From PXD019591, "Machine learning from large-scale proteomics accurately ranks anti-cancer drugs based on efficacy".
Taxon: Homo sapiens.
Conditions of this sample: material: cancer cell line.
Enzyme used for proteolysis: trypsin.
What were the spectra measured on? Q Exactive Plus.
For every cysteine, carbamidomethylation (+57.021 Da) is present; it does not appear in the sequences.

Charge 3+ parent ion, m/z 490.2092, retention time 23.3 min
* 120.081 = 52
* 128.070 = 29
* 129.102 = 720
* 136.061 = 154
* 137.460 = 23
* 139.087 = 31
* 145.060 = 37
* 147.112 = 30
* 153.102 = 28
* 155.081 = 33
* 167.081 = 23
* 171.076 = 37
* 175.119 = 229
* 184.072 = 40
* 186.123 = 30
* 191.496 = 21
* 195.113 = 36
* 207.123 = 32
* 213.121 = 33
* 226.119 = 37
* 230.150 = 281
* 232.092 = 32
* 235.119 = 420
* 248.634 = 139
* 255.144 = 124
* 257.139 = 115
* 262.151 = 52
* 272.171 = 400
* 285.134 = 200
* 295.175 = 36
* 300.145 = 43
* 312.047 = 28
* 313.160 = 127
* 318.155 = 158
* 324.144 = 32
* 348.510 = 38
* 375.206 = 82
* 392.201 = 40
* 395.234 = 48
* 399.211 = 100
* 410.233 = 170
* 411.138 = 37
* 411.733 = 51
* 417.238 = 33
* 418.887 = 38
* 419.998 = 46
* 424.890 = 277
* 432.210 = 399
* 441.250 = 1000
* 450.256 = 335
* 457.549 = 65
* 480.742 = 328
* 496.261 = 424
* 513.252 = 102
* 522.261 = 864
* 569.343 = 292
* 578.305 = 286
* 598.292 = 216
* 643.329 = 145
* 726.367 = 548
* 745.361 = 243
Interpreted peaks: 120.081 is Imm-F, 175.119 is y1, 213.121 is b2-NH3, 230.150 is b2, 248.634 is y4^2, 262.151 is y2, 313.160 is y5-H2O^2, 399.211 is y3, 457.549 is precursor-H3PO4^3, 480.742 is y8-H3PO4^2, 496.261 is y4, 643.329 is y5, 726.367 is y6-H3PO4
Call: TKT(ph)PHT(ph)FPHSR
How sure: fairly high
Alternative assignments: T(ph)KTPHT(ph)FPHSR [very low]
Too few site-determining ions to place the modification firmly.
Mods: phosphorylation on T3 and phosphorylation on T6
Chemical formula: C58H91N19O22P2
Calculated mass: 1467.6061 Da
Explained intensity: 25%
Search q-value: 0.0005
Precursor neutral mass: 1467.606 Da
Order not shown by the fragments: T1-K2, T3-T6